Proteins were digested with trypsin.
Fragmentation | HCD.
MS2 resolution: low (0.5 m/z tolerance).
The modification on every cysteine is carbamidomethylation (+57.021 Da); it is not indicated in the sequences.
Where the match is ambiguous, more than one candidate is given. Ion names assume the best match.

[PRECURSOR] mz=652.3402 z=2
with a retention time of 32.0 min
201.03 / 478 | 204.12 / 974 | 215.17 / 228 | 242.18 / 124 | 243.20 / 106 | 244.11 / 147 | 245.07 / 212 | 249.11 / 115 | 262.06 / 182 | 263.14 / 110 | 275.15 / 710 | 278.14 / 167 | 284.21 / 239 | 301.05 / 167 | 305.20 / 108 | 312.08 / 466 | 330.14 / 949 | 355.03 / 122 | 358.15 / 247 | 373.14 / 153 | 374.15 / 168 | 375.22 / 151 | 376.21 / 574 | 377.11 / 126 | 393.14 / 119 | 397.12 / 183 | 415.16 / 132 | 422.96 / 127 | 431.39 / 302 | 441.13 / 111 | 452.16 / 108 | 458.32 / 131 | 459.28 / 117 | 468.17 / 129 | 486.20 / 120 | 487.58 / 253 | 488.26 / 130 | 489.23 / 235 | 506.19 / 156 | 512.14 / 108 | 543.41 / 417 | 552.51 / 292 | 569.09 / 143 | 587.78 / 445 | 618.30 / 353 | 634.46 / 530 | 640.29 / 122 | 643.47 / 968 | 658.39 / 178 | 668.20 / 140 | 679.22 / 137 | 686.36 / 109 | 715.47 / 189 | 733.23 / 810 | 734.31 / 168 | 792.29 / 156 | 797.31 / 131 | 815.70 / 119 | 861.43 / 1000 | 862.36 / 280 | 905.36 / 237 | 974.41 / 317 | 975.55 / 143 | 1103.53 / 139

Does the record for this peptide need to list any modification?
None.

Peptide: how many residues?
The peptide is 12 residues long.

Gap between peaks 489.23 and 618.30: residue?
With a residue mass of 129.04, glutamate (E) matches the gap of 129.07.

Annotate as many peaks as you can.
204.12 [y2 +GK], 275.15 [y3 +A], 376.21 [y4 +T], 489.23 [y5 +L], 618.30 [y6 +E], 733.23 [y7 +D], 861.43 [y8 +K], 431.39 [y8++], 974.41 [y9 +I], 1103.53 [y10 +E], 587.78 [y11++ +A], 201.03 [b2 +EA], 330.14 [b3 +E], 686.36 [b6 +IKD], 312.08 [b3-H2O], 668.20 [b6-H2O], 797.31 [b7-H2O], 415.16 [a4], 358.15 [y4-H2O or y7-H2O++], 643.47 [precursor-H2O++], 377.11 [y4 13C], 734.31 [y7 13C], 862.36 [y8 13C], 975.55 [y9 13C]

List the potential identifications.
#1 EAEIKDELTAGK: 99%